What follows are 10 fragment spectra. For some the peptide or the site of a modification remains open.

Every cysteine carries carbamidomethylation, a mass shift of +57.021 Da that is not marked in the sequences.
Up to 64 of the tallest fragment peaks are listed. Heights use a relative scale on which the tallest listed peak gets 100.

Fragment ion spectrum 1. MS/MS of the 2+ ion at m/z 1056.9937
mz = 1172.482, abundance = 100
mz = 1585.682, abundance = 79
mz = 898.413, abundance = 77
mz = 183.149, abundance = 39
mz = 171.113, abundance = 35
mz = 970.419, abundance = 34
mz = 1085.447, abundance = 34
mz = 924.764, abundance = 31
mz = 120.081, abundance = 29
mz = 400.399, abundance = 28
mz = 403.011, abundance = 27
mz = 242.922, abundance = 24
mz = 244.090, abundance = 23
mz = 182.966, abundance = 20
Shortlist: {"AVFPIGNEISDNSYTNEDK": 0.90}
Mods: none; Monoisotopic mass: 2111.9647 Da; Explained intensity: 67%
Identified fragments: 970.419 (y8) | 1085.447 (y9) | 1172.482 (y10) | 1585.682 (y14) | 898.413 (y16(2+)) | 171.113 (b2) | 120.081 (immonium F)

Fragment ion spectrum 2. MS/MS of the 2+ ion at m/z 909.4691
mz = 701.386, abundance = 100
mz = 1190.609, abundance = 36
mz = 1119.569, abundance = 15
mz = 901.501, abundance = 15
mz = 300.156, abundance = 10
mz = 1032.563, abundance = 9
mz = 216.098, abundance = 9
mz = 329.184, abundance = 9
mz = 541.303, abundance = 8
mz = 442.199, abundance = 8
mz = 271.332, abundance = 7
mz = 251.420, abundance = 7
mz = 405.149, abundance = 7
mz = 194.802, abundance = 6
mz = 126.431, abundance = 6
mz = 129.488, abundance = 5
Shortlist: {"GELTNLASMSIPDQTLK": 0.90}
Mods: none; Monoisotopic mass: 1816.9241 Da; Explained intensity: 75%
Identified fragments: 701.386 (y6) | 901.501 (y8) | 1119.569 (y10) | 1190.609 (y11) | 300.156 (b3) | 216.098 (TN internal) | 329.184 (LTN internal)

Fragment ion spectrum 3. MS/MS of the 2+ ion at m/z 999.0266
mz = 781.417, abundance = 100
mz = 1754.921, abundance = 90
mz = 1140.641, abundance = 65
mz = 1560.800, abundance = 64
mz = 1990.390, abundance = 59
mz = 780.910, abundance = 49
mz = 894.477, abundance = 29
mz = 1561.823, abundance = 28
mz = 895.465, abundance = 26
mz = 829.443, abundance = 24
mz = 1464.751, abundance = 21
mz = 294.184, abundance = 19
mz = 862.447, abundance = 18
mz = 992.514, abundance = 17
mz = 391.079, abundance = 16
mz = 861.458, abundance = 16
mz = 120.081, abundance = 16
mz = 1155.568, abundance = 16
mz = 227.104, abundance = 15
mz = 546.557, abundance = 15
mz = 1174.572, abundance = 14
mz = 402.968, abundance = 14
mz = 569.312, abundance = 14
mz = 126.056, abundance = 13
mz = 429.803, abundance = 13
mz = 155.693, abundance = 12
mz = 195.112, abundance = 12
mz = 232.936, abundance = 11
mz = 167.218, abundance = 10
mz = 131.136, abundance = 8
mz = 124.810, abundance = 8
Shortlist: {"ELPPPPVIMEPEVFQFK": 0.90}
Mods: none; Monoisotopic mass: 1996.0380 Da; Explained intensity: 37%
Identified fragments: 294.184 (y2) | 569.312 (y4) | 894.477 (y7) | 1560.800 (y13) | 780.910 (y13(2+)) | 829.443 (y14(2+)) | 1754.921 (y15) | 120.081 (immonium F)

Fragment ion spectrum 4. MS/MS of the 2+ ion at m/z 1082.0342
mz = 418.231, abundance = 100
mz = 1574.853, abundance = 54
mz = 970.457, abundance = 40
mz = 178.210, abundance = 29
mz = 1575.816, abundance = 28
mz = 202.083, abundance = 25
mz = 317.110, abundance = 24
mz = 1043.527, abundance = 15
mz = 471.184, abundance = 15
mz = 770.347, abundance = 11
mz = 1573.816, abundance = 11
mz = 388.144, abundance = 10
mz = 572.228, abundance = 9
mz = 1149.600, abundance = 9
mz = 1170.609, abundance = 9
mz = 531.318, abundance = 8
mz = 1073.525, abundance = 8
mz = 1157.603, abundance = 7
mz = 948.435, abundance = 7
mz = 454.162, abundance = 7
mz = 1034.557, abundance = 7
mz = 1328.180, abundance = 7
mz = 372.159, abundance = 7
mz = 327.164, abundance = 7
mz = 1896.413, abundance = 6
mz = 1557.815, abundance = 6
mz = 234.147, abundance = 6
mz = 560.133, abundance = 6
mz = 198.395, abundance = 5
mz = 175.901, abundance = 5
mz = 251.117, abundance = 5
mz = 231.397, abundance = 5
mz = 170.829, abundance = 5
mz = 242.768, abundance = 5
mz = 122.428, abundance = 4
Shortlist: {"NSDATTPTQVNFENLLPSSK": 0.90}
Mods: none; Monoisotopic mass: 2162.0491 Da; Explained intensity: 47%
Identified fragments: 234.147 (y2) | 418.231 (y4) | 531.318 (y5) | 1034.557 (y9) | 1573.816 (y14) | 202.083 (b2) | 317.110 (b3) | 388.144 (b4) | 471.184 (b5-18) | 572.228 (b6-18) | 770.347 (b8-18) | 1073.525 (precursor-17(2+)) | 327.164 (PTQ internal)

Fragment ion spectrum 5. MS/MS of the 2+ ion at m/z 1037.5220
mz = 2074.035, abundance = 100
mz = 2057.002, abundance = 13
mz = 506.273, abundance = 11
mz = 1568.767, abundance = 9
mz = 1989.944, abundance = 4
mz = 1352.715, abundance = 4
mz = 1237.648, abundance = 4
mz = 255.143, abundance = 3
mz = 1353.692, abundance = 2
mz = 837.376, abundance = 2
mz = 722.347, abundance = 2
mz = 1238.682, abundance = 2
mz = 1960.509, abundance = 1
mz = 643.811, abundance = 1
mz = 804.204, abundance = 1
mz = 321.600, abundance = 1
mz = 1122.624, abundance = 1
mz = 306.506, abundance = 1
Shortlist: {"RNWGPSVLLVDDTDYAPR": 0.60, "other": 0.40}
Identified fragments: 506.273 (y4) | 722.347 (y6) | 837.376 (y7) | 1122.624 (b10) | 1237.648 (b11) | 1352.715 (b12) | 1568.767 (b14) | 255.143 (y2-17) | 2074.035 (precursor)

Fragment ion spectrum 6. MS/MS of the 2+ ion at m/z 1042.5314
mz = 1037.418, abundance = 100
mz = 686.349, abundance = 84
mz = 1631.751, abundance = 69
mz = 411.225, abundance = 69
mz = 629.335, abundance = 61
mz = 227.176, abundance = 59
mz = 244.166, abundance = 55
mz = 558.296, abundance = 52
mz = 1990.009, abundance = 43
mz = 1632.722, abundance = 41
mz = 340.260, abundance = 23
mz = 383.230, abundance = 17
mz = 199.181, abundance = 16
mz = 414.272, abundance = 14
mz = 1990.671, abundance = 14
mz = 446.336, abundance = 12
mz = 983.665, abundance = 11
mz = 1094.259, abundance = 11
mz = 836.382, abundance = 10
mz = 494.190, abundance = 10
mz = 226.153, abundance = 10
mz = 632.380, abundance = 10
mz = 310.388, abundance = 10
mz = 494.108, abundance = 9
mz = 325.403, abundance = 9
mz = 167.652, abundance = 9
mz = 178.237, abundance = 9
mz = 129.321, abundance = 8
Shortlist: {"IILLPSPVVDPEDENYDR": 0.60, "other": 0.40}
Identified fragments: 1037.418 (y8) | 1631.751 (y14) | 227.176 (b2) | 340.260 (b3) | 199.181 (a2) | 383.230 (SPVV internal) | 411.225 (PVVD internal)

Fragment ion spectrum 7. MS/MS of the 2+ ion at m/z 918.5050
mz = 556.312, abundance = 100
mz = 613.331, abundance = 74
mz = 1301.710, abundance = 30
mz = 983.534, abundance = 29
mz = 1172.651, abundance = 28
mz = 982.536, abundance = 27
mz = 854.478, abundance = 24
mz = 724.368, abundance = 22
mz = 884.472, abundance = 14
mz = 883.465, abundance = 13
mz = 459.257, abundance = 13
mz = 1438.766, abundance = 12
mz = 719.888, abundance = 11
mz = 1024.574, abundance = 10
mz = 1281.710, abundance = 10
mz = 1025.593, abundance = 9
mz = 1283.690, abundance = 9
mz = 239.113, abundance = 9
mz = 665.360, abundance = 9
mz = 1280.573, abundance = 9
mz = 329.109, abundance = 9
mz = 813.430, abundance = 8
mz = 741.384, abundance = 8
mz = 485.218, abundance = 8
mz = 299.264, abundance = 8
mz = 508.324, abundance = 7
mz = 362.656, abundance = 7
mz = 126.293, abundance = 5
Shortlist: {"LALTHEFAVIQGPPGTGK": 0.90}
Mods: none; Monoisotopic mass: 1834.9941 Da; Explained intensity: 69%
Identified fragments: 459.257 (y5) | 556.312 (y6) | 613.331 (y7) | 741.384 (y8) | 854.478 (y9) | 1024.574 (y11) | 665.360 (b6) | 883.465 (b8) | 982.536 (b9) | 724.368 (y8-17) | 239.113 (TH internal) | 485.218 (HEFA internal) | 884.472 (b8 isotope) | 983.534 (b9 isotope)

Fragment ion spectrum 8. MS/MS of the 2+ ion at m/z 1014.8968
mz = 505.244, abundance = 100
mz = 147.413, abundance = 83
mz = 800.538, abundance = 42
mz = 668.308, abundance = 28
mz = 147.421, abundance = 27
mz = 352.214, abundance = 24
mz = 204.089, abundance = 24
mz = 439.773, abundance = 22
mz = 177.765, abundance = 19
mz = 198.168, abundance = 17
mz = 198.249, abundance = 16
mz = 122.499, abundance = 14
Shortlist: {"TCNQCEAGYYNYPTCK": 0.60, "other": 0.40}
Identified fragments: 505.244 (y4) | 668.308 (y5)

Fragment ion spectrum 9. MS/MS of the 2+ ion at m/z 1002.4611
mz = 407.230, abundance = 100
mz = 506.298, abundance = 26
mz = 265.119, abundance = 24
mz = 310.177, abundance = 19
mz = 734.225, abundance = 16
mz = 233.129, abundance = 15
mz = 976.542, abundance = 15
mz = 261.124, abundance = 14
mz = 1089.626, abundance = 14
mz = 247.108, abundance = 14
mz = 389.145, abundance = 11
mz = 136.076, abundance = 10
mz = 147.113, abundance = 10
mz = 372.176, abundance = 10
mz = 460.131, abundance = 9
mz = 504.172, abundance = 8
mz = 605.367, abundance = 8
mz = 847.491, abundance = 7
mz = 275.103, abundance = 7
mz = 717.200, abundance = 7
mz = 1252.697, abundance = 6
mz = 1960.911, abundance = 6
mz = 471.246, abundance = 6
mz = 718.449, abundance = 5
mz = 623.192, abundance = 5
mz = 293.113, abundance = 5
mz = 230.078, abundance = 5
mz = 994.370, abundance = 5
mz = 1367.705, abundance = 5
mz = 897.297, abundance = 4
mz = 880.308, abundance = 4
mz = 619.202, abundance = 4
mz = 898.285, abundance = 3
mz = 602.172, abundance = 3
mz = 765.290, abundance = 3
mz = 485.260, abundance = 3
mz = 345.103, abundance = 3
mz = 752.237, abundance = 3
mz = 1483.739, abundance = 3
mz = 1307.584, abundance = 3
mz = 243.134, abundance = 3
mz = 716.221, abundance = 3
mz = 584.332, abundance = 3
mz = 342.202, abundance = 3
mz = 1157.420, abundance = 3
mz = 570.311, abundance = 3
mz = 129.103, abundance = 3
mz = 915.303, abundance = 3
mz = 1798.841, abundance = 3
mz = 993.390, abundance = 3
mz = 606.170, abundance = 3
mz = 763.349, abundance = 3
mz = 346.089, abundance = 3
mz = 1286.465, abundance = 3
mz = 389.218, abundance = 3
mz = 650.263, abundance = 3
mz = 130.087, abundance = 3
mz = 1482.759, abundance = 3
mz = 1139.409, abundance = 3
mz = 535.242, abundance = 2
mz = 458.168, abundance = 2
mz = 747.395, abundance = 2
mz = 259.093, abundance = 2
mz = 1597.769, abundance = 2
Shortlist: {"EYNDDDYLEEIVVPYK": 0.99}
Mods: none; Monoisotopic mass: 2002.9048 Da; Explained intensity: 84%
Identified fragments: 147.113 (y1) | 310.177 (y2) | 407.230 (y3) | 506.298 (y4) | 605.367 (y5) | 718.449 (y6) | 847.491 (y7) | 976.542 (y8) | 1089.626 (y9) | 1252.697 (y10) | 1367.705 (y11) | 1482.759 (y12) | 1597.769 (y13) | 293.113 (b2) | 752.237 (b6) | 915.303 (b7) | 1157.420 (b9) | 1286.465 (b10) | 129.103 (y1-18) | 130.087 (y1-17) | 389.218 (y3-18) | 275.103 (b2-18) | 389.145 (b3-18) | 504.172 (b4-18) | 619.202 (b5-18) | 734.225 (b6-18) | 897.297 (b7-18) | 898.285 (b7-17) | 1139.409 (b9-18) | 265.119 (a2) | 230.078 (ND internal) | 233.129 (PY-28 internal) | 243.134 (LE internal) | 259.093 (EE internal) | 261.124 (PY internal) | 342.202 (EIV internal) | 345.103 (NDD internal) | 346.089 (DDD internal) | 372.176 (LEE internal) | 460.131 (NDDD internal) | 471.246 (EEIV internal) | 485.260 (LEEI internal) | 535.242 (YLEE internal) | 136.076 (immonium Y)

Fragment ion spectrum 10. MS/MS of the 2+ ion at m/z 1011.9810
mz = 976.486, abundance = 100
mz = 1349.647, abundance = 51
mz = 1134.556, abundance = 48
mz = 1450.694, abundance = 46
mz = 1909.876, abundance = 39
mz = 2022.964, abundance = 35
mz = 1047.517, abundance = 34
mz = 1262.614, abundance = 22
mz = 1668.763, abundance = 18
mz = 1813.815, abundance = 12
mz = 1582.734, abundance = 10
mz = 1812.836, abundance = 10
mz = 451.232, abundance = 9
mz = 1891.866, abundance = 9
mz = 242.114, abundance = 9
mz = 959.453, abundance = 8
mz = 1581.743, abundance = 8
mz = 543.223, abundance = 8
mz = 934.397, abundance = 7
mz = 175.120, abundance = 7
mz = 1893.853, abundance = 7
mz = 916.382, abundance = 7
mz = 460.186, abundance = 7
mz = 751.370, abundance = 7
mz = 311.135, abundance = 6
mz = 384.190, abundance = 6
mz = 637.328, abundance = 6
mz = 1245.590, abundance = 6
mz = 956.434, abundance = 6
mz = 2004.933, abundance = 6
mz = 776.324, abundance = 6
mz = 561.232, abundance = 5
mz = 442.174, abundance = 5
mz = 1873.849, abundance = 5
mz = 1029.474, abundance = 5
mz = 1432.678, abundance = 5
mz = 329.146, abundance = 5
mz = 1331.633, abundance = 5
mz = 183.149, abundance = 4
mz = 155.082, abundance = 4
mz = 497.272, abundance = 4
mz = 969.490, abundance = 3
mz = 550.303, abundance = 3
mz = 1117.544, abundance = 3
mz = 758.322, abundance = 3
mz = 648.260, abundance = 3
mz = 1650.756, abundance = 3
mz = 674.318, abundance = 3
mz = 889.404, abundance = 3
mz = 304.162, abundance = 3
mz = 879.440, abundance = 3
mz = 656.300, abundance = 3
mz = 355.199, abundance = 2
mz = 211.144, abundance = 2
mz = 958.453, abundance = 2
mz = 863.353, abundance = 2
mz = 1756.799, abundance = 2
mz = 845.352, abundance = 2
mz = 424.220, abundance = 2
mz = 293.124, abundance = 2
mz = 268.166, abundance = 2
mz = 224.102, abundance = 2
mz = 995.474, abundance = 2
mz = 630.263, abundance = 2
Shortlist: {"IPGSSMTSQSAPQNSVFER": 0.99}
Mods: none; Monoisotopic mass: 2021.9477 Da; Explained intensity: 85%
Identified fragments: 175.120 (y1) | 304.162 (y2) | 451.232 (y3) | 550.303 (y4) | 637.328 (y5) | 751.370 (y6) | 879.440 (y7) | 976.486 (y8) | 1047.517 (y9) | 1134.556 (y10) | 1262.614 (y11) | 1349.647 (y12) | 1450.694 (y13) | 1581.743 (y14) | 1668.763 (y15) | 1812.836 (y17) | 1909.876 (y18) | 211.144 (b2) | 268.166 (b3) | 355.199 (b4) | 674.318 (b7) | 889.404 (b9) | 959.453 (y8-17) | 1117.544 (y10-17) | 1245.590 (y11-17) | 1331.633 (y12-18) | 1432.678 (y13-18) | 1650.756 (y15-18) | 1891.866 (y18-18) | 424.220 (b5-18) | 656.300 (b7-18) | 1029.474 (b11-18) | 183.149 (a2) | 2022.964 (precursor) | 155.082 (PG internal) | 224.102 (PGS-18 internal) | 242.114 (PGS internal) | 329.146 (PGSS internal) | 384.190 (QSAP internal) | 460.186 (PGSSM internal) | 561.232 (PGSSMT internal) | 1582.734 (y14 isotope)

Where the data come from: Species in the dataset: Spodoptera frugiperda and Trichoplusia ni. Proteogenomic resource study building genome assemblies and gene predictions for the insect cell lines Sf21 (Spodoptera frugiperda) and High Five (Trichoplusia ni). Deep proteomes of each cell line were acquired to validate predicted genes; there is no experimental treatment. Protease for the digest: trypsin. Peaks come from MaxQuant's processed lists, in which most multiply charged fragments are given as 1+.